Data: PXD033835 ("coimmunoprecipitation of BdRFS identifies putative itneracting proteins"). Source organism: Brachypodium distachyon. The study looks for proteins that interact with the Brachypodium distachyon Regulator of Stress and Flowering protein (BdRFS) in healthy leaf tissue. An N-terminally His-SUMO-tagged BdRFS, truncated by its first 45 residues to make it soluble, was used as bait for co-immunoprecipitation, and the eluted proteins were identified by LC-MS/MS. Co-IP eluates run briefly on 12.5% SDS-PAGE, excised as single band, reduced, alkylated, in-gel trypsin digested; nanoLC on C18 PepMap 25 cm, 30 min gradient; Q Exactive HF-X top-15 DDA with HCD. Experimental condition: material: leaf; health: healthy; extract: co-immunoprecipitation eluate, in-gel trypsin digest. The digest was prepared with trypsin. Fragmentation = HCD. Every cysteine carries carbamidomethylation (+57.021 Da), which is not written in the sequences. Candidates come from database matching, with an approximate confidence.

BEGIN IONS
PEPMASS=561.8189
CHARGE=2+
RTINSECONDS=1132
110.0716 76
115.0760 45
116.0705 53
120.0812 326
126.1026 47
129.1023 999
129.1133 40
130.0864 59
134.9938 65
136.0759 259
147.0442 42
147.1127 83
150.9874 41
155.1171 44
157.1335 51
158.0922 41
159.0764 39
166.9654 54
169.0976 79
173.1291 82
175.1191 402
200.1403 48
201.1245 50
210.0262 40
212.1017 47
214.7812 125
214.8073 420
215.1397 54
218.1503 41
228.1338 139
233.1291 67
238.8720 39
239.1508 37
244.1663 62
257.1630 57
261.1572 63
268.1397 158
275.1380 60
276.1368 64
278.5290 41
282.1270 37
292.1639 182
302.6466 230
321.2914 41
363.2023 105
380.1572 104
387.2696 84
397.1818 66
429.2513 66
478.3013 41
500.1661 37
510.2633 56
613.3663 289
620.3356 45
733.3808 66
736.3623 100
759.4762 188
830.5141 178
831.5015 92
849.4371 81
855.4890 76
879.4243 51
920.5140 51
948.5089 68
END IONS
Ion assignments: y1 +R 175.1191, y3 +LV 387.2696, y5 +PE 613.3663, y7 +EL 855.4890, b2 +[Gln->pyro-Glu]-QR 268.1397, b3 +E 397.1818, b4 +L 510.2633, b6 +PE 736.3623, b7 +L 849.4371, b8 +V 948.5089, y1-NH3 158.0922, y2-NH3 257.1630, b3-NH3 380.1572, a8 920.5140, R immonium 129.1133
Proposed peptide: [Gln->pyro-Glu]-QRELPELVR (almost certain)
Modified residues: cyclisation to pyroglutamate on the N-terminus | Elemental formula: C49H83N15O15 | Calculated monoisotopic mass: 1121.6193 Da | Precursor mass error: +3.5 ppm | Cleavages seen: 6 of 8 | From protein: Riboflavin biosynthesis protein PYRR, chloroplastic (LOC100843272, A0A0Q3IFR2) | Neutral mass: 1121.623 Da